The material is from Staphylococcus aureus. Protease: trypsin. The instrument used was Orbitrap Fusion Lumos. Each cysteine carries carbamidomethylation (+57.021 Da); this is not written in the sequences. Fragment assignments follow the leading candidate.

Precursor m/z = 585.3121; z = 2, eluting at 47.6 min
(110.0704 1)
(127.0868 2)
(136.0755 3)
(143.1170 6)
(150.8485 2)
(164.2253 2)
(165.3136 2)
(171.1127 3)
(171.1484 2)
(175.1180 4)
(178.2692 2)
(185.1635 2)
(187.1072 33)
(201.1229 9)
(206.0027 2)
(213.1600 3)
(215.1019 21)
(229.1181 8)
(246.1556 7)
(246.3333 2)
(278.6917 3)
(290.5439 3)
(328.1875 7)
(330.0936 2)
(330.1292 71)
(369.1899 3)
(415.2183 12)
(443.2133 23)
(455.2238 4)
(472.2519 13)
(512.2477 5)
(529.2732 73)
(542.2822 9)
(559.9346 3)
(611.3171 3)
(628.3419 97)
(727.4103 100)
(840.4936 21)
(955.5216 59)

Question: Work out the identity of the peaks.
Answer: 175.1180 = y1, 246.1556 = y2, 472.2519 = y4, 529.2732 = y5, 628.3419 = y6, 727.4103 = y7, 840.4936 = y8, 955.5216 = y9, 215.1019 = b2, 330.1292 = b3, 443.2133 = b4, 542.2822 = b5, 455.2238 = y4-NH3, 512.2477 = y5-NH3, 611.3171 = y6-NH3, 187.1072 = a2, 415.2183 = a4, 185.1635 = internal IV-CO, 201.1229 = internal DI-CO, 213.1600 = internal IV, 229.1181 = internal DI, 328.1875 = internal VDI

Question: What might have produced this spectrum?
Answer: DVDIVVGPEAR
Confidence: firm